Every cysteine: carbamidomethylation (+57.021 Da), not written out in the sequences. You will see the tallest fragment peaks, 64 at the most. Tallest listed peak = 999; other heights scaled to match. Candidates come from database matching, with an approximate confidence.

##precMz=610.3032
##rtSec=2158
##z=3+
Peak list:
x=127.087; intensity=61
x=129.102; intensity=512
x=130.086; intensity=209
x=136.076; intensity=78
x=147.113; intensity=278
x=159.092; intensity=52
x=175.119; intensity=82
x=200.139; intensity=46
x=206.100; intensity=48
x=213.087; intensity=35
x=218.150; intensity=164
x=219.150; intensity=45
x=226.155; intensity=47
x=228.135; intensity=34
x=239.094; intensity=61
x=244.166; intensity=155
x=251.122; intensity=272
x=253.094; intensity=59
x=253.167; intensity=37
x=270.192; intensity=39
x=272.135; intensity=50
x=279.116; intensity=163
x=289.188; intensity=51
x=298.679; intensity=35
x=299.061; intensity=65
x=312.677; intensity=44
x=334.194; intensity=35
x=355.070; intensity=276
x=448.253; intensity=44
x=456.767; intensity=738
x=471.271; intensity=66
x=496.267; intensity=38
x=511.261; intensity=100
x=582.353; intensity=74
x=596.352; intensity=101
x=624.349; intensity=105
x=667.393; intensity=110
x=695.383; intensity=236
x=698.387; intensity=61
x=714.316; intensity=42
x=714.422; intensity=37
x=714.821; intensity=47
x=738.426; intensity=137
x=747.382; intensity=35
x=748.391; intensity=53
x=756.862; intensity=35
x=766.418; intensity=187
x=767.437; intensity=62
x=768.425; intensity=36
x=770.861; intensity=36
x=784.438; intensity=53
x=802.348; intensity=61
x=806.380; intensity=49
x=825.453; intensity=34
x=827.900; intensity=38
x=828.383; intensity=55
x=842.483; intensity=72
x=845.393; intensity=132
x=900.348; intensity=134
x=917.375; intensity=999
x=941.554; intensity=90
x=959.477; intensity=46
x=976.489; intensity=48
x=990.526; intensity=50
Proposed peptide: RDWSQEDPREQLAAK (prob. 99%)
Modifications: none; Elemental formula: C77H121N25O27; Backbone bonds with an ion: 7 of 14; Source protein: Succinate--CoA ligase [ADP-forming] subunit beta, mitochondrial (DPMN_137874, A0A9D4G698); Position in protein: 278-292; Observed mass: 1827.888 Da; Order not shown by the fragments: R1-D2, W3-E6, P8-Q11
Assigned peaks: b7 (917.375); y8++ (456.767); y1-H2O (129.102); y1 (147.113); int PREQLA (695.383); y1-NH3 (130.086); y2 (218.150); b7-NH3 (900.348); int PREQL (624.349); int PREQ (511.261); b6 (802.348); y14-NH3++ (828.383); W immonium (159.092); y3 (289.188); b2 (272.135); b13++ (806.380); b11++ isotope (714.821); y2-H2O (200.139); y8-NH3++ (448.253); b11++ (714.316); y14-H2O++ (827.900); b12++ (770.861); int DP (213.087)

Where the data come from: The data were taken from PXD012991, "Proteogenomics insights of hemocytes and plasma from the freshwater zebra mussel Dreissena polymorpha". Species: Dreissena polymorpha. The peptides result from digestion with trypsin. Source instrument: Q Exactive.